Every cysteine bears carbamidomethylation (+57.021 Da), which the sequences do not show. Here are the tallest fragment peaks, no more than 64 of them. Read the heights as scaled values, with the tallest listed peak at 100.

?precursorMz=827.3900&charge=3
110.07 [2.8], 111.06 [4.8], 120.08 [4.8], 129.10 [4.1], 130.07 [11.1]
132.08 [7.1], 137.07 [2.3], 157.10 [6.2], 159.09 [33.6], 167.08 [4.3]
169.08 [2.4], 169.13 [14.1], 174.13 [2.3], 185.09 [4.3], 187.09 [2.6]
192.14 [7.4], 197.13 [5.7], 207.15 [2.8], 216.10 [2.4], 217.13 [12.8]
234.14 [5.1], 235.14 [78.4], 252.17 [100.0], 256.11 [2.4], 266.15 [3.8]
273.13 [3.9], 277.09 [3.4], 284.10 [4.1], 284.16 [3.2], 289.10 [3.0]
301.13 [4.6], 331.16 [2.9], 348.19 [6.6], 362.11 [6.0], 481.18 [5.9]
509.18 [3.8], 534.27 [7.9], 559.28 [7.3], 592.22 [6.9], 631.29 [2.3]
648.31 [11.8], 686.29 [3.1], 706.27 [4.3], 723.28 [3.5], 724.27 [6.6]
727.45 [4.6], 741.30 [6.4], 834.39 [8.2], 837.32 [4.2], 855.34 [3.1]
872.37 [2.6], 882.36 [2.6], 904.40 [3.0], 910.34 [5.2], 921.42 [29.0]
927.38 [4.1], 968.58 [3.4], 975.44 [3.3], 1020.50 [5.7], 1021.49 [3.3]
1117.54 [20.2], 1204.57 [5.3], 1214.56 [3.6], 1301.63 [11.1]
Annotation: y2 = 234.14 | y3 = 348.19 | y4 = 534.27 | y5 = 648.31 | y6 = 834.39 | y7 = 921.42 | y8 = 1020.50 | y9 = 1117.54 | y9^2+ = 559.28 | y10 = 1204.57 | y11 = 1301.63 | b5 = 631.29 | y1-18 = 129.10 | y3-17 = 331.16 | y7-17 = 904.40 | b8-18 = 975.44 | int. SPV-18 = 266.15 | int. SPV = 284.16 | H immonium = 110.07 | F immonium = 120.08 | W immonium = 159.09
Interpretation: [+42.0106]-KHHEGFTNWPSPVSWNWNSK
Conf.: firm
Modified residues: acetylation on the N-terminus
Elemental formula: C115H154N32O31
Error: +1.0 ppm
Bonds covered: 11 of 19
Protein: Tissue alpha-L-fucosidase (FUCA1, P04066)
Protein positions: 137-156
Protein's organism: Homo sapiens

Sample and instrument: Source species: Homo sapiens. Fragmentation type: HCD.